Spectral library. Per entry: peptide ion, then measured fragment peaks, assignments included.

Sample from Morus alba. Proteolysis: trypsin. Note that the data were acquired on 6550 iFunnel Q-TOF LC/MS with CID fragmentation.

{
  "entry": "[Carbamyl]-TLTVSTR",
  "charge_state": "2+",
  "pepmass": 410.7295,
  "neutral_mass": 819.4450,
  "mz_array": [60.0550, 84.0436, 86.0958, 99.0544, 102.0511, 110.0725, 111.0728, 129.0988, 140.9690, 145.0598, 147.1089, 159.1101, 173.1269, 175.1173, 201.1200, 215.1384, 221.0851, 240.1339, 262.1434, 313.1761, 332.0350, 334.0006, 338.6956, 348.0927, 359.1981, 363.1957, 364.2043, 368.5694, 373.2083, 389.6936, 392.9612, 401.6864, 401.7233, 462.2703, 559.1869, 563.3135, 578.2880, 620.3079, 676.3897, 707.3331],
  "intensity_array": [14.38, 17.60, 83.50, 13.55, 18.68, 35.11, 14.89, 15.88, 12.03, 37.48, 16.39, 11.81, 25.59, 19.80, 23.36, 25.05, 13.46, 32.18, 14.04, 26.15, 17.25, 18.60, 26.86, 13.16, 21.62, 62.60, 14.06, 22.27, 20.75, 12.83, 12.45, 14.01, 52.88, 55.08, 12.25, 100.00, 25.98, 13.96, 30.18, 14.99],
  "ion": ["", "", "immonium L/I", "", "", "", "", "", "", "b1", "", "", "internal-TV-CO", "y1", "internal-TV", "internal-LT", "", "b2-H2O", "", "", "", "", "y6++", "", "b3", "y3", "", "", "", "", "", "", "precursor-H2O++", "y4", "", "y5", "", "", "y6", ""]
}
ID confidence: 0.90